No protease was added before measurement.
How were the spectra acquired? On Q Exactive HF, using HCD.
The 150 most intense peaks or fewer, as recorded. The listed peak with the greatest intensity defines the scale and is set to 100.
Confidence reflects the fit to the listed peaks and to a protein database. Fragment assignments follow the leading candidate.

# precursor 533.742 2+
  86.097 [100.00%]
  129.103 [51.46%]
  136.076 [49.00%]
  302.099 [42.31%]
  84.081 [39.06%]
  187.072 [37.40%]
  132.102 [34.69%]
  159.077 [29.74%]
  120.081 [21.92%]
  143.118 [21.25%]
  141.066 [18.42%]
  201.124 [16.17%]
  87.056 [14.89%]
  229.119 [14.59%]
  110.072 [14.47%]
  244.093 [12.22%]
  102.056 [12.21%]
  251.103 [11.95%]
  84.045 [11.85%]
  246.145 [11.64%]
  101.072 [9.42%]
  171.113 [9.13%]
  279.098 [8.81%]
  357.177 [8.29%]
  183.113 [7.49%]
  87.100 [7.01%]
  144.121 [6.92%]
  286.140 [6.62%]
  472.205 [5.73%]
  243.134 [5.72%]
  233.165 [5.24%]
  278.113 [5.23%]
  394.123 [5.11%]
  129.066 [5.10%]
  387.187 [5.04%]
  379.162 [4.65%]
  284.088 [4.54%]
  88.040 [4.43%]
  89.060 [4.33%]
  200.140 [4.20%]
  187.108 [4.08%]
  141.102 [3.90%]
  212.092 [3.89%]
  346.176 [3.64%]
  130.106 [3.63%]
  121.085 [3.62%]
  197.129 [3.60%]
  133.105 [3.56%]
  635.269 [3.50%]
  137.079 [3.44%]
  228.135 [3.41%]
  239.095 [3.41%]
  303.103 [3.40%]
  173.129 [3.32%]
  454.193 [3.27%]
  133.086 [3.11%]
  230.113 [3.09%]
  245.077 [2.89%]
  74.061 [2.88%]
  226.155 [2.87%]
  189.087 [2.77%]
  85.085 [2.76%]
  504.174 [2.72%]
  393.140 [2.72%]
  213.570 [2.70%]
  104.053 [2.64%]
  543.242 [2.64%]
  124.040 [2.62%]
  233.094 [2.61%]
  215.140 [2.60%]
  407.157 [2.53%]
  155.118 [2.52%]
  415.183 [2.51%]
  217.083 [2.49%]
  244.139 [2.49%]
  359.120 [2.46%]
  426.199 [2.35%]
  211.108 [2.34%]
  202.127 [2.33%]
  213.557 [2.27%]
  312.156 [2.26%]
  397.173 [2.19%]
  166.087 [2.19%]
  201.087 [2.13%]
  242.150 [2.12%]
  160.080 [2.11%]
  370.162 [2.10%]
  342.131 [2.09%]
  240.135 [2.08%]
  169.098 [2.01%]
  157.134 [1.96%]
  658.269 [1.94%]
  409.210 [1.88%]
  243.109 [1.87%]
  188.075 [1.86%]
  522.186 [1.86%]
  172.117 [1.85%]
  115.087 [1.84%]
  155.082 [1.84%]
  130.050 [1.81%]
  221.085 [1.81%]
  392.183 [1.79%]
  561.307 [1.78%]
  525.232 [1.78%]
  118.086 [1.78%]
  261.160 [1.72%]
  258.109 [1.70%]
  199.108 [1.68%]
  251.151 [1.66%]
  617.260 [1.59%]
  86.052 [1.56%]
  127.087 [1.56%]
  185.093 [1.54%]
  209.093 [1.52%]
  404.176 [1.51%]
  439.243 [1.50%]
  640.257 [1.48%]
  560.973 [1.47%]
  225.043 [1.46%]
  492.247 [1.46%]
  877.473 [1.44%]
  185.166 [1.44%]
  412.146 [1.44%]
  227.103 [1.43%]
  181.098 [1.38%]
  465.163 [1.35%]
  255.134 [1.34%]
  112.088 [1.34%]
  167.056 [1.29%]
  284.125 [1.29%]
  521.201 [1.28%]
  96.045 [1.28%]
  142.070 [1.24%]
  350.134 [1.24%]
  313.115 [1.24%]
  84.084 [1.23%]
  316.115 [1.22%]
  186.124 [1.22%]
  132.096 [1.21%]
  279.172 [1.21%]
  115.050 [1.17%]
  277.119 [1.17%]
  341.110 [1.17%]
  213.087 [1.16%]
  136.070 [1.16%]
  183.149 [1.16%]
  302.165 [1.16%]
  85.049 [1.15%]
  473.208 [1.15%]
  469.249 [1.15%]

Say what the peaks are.
y1 +L	132.10
y2 +N	246.15
y3 +Y	409.21
b2 +GE	187.07
b3 +D	302.10
b4 +L	415.18
b5 +G	472.21
b6 +A	543.24
b7 +D	658.27
y2-18	228.14
y2-17	229.12
y3-17	392.18
y6-17	635.27
b3-18	284.09
b4-18	397.17
b5-18	454.19
b7-18	640.26
a2	159.08
a4	387.19
GA-28 internal	101.07
GA internal	129.07
LG-28 internal	143.12
LG internal	171.11
ED-28 internal	217.08
LGA internal	242.15
GAD internal	244.09
ED internal	245.08
DY-28 internal	251.10
YN internal	278.11
DY internal	279.10
DLG internal	286.14
ADY internal	350.13
DLGA internal	357.18
DYN internal	393.14
GADY internal	407.16
imm(E-18)	84.05
imm(L/I)	86.10
imm(N)	87.06
imm(D)	88.04
imm(E)	102.06
imm(Y)	136.08
imm(E-18) M+1	85.05
imm(L/I) M+1	87.10
y1 M+1	133.11
imm(Y) M+1	137.08
a2 M+1	160.08
LG internal M+1	172.12
b2 M+1	188.08
b3 M+1	303.10
b5 M+1	473.21

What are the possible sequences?
#1 GEDLGADYNL, 0.99

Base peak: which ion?
The signal at m/z 86.097 is annotated imm(L/I): the immonium ion of leucine or isoleucine.

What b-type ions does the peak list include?
b2, b3, b4, b5, b6 and b7.